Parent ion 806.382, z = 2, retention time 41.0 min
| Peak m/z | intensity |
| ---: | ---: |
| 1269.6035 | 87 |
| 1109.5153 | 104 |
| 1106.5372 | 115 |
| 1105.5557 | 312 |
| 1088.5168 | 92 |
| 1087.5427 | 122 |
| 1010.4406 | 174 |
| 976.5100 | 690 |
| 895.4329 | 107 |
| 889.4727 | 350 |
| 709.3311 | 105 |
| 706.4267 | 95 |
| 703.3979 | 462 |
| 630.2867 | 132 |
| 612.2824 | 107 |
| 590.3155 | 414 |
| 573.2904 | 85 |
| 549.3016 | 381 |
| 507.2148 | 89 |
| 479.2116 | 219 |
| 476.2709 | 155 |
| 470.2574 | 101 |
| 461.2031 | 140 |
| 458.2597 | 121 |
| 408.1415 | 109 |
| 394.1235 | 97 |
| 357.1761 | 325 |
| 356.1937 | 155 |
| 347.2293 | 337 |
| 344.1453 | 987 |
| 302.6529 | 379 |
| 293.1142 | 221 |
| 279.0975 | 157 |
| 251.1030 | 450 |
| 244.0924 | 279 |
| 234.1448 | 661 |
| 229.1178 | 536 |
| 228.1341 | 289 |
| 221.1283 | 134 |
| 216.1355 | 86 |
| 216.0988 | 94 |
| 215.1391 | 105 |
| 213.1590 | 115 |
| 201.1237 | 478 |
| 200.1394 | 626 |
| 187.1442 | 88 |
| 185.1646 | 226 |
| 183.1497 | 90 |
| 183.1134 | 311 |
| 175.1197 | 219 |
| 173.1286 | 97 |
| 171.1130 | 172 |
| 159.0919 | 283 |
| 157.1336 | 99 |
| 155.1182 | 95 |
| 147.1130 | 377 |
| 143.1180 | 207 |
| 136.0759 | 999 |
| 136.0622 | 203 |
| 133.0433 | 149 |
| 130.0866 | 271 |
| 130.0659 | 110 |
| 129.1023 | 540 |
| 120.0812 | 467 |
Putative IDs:
#1 LDDYESWLNEISK: 99%
Molecular formula: C72H106N16O26; Calculated monoisotopic mass: 1610.7464 Da; Matched intensity: 62%; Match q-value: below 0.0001; From protein: Dystrophins A:C:F:G:H (EmuJ_000067800, A0A087VXD5); Location: 1486-1498; Organism: Echinococcus multilocularis; Order taken from the database: L1-D2
Ions assigned:
147.1130	y1
234.1448	y2
347.2293	y3
476.2709	y4
590.3155	y5
703.3979	y6
889.4727	y7
976.5100	y8
1105.5557	y9
229.1178	b2
344.1453	b3
129.1023	y1-H2O
130.0866	y1-NH3
216.1355	y2-H2O
458.2597	y4-H2O
573.2904	y5-NH3
1087.5427	y9-H2O
1088.5168	y9-NH3
201.1237	a2
216.0988	internal NE-CO
244.0924	internal NE
251.1030	internal DY-CO
279.0975	internal DY
293.1142	internal YE
357.1761	internal LNE
394.1235	internal DDY
408.1415	internal DYE
470.2574	internal LNEI
136.0759	imm. Y
159.0919	imm. W
Likely also present: NIQFVDWC(+57.02)PTGFK, 2+, precursor 806.38. Ions: b2 228.1341, b3 356.1937, y5 549.3016, y6 709.3311, y8 1010.4406, y9 1109.5153

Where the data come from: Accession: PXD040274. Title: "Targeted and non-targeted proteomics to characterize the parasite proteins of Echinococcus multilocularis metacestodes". The biological material was derived from Echinococcus multilocularis. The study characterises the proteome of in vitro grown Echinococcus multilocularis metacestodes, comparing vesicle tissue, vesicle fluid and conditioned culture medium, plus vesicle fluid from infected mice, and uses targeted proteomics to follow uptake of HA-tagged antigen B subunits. Sample conditions: material: metacestode vesicle tissue; method: nanoLC C18, Q Exactive, data-dependent label-free. Proteolysis was carried out with trypsin. The fragmentation method was HCD.